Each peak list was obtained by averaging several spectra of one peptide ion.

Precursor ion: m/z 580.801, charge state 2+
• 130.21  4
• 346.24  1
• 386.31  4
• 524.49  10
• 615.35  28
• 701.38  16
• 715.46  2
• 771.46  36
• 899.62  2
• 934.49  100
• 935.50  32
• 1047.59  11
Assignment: IIYGVHDESK
Est. probability: 0.90
Modifications: none | Elemental formula: C52H81N13O17
What each peak is:
130.21 → y_1-NH3
346.24 → y_3-NH3
386.31 → y_7^2+
524.49 → y_9^2+
615.35 → y_5
771.46 → y_7
899.62 → a_8
934.49 → y_8
935.50 → y_8 M+1
1047.59 → y_9

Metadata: Biological source: Zea mays. Fragmentation: HCD. Fragment m/z values are accurate only to about 0.5.